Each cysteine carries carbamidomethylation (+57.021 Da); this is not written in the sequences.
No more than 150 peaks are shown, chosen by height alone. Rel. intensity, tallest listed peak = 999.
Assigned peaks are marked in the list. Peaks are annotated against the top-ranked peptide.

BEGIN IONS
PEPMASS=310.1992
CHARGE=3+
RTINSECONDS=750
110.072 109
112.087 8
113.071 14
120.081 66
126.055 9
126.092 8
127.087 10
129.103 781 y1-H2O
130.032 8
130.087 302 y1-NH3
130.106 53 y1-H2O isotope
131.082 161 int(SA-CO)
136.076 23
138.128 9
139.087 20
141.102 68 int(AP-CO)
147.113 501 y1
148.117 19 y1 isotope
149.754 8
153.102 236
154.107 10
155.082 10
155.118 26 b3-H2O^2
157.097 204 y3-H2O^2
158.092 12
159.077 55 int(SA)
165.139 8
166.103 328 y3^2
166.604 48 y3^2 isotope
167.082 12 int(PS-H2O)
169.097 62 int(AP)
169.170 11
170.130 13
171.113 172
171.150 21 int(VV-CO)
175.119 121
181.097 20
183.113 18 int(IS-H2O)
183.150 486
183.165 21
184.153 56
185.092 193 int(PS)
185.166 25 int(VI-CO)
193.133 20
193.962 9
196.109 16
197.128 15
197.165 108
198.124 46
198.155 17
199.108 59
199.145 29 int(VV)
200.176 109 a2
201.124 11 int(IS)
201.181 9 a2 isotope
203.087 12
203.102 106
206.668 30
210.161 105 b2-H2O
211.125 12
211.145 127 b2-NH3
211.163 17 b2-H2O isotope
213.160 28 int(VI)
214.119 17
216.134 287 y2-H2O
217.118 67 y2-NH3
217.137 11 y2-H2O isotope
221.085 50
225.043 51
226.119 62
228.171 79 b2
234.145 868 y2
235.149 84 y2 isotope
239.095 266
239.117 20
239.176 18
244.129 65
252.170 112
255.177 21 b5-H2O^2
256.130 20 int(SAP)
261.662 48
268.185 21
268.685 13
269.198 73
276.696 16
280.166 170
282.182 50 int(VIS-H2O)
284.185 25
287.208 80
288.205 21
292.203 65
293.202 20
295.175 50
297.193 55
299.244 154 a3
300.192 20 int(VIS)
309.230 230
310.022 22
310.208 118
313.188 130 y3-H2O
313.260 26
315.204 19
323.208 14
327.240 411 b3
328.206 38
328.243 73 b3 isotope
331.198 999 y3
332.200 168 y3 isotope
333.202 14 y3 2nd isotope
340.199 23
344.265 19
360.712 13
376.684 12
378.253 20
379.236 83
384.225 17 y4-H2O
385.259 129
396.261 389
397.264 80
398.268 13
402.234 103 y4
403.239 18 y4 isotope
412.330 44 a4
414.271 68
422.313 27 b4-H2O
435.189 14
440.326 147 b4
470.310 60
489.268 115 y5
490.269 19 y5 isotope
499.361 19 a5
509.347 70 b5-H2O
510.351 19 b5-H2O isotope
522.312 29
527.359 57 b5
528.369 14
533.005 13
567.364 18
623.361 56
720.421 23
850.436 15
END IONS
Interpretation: KVVISAPSK 99%
Mods: none
Elemental formula: C42H77N11O12
Calculated mass: 927.5753 Da
Precursor mass error: +0.5 ppm

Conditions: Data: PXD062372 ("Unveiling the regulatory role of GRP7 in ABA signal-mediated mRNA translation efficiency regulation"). Species of origin: Arabidopsis thaliana. Experimental condition: material: seedlings, 3 days old; strain: Col-0; genotype: pACTIN2::FLAG-eL18y transgenic; extract: anti-FLAG immunoprecipitate; method: in-gel digest, nanoLC-MS/MS Q Exactive. Proteolysis was carried out with trypsin. Fragmentation | HCD.